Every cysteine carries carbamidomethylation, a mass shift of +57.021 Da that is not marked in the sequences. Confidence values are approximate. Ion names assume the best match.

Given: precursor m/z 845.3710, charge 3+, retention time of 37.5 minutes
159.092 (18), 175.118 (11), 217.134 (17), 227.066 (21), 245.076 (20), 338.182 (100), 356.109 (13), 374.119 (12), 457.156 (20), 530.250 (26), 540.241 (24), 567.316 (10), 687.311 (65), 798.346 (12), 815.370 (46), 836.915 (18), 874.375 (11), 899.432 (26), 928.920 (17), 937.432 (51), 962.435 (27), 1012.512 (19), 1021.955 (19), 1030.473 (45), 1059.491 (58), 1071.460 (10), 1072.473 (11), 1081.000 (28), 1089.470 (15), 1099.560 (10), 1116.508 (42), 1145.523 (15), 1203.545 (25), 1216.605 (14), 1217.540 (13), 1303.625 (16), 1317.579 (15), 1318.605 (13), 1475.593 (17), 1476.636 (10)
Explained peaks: 175.118 -> y_1 +R, 338.182 -> y_2 +Y, 540.241 -> y_4 +SD, 687.311 -> y_5 +F, 815.370 -> y_6 +Q, 962.435 -> y_7 +F, 1059.491 -> y_8 +P, 530.250 -> y_8 2+, 1116.508 -> y_9 +G, 1203.545 -> y_10 +S, 1317.579 -> y_11 +N, 937.432 -> y_16 2+, 1030.473 -> y_17 2+ +W, 1081.000 -> y_18 2+ +T, 1145.523 -> y_19 2+ +E, 245.076 -> b_2 +ED, 374.119 -> b_3 +E, 874.375 -> b_7, 1089.470 -> b_9 +SQ, 1475.593 -> b_13, 798.346 -> y_6-NH3, 928.920 -> y_16-NH3 2+, 1021.955 -> y_17-NH3 2+, 1072.473 -> y_18-NH3 2+, 227.066 -> b_2-H2O, 356.109 -> b_3-H2O, 457.156 -> b_4-H2O, 1071.460 -> b_9-H2O, 159.092 -> imm W
Peptide candidates:
#1 EDETWGRSQQNSGPFQFSDYR, 0.99
PTMs: none
Molecular formula: C109H152N32O39
Theoretical neutral mass: 2533.0894 Da
Precursor error: +0.7 ppm
Share of listed intensity explained: 83%
Cleavages seen: 16 of 20
Observed mass: 2533.091 Da
Residues the ladder does not order: E1-D2, G6-R7, S8-Q9, S18-D19

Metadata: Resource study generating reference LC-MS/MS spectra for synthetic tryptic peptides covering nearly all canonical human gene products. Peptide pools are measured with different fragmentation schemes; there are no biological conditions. Conditions of this sample: run type: standard. The fragments were produced by HCD. The peptides are synthetic standards.